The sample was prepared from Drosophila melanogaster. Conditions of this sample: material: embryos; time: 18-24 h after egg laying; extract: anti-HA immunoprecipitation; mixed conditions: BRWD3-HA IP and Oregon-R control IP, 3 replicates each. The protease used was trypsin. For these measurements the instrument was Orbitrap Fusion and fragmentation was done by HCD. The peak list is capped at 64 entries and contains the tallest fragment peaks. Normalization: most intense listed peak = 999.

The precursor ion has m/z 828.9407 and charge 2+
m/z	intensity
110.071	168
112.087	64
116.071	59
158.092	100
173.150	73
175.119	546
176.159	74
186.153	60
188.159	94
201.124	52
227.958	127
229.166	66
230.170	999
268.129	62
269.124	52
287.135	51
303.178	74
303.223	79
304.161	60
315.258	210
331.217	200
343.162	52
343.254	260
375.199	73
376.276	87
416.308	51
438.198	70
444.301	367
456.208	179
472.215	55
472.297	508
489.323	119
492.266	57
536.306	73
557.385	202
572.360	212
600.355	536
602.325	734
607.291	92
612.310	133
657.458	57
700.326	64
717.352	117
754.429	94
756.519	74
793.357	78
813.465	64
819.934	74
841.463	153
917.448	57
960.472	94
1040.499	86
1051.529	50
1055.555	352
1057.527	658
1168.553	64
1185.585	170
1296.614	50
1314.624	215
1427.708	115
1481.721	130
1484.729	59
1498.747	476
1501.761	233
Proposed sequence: [TMT6plex]-LEQPGSVDLNAER (prob. 99%)
Mods: a TMT 6/10/11-plex tag on the N-terminus | Formula: C67[13C]4H118N19[15N]O25 | Calculated mass: 1655.8682 Da | Precursor mass error: -0.8 ppm | Intensity explained: 68% | Cleavages seen: 11 of 12 | Neutral mass: 1655.867 Da | Order not shown by the fragments: L9-N10
Ion assignments:
| m/z | ion |
|---|---|
| 175.119 | y1 |
| 304.161 | y2 |
| 375.199 | y3 |
| 602.325 | y5 |
| 717.352 | y6 |
| 960.472 | y9 |
| 1057.527 | y10 |
| 1185.585 | y11 |
| 1314.624 | y12 |
| 343.254 | b1 |
| 472.297 | b2 |
| 600.355 | b3 |
| 754.429 | b5 |
| 841.463 | b6 |
| 1055.555 | b8 |
| 158.092 | y1-NH3 |
| 287.135 | y2-NH3 |
| 472.215 | y4-NH3 |
| 700.326 | y6-NH3 |
| 1040.499 | y10-NH3 |
| 1168.553 | y11-NH3 |
| 1296.614 | y12-H2O |
| 315.258 | a1 |
| 444.301 | a2 |
| 572.360 | a3 |
| 813.465 | a6 |
| 819.934 | precursor-H2O++ |
| 343.162 | int. DLN |
| 456.208 | int. PGSVD |
| 112.087 | immonium R-NH3 |
| 230.170 | cleaved tag |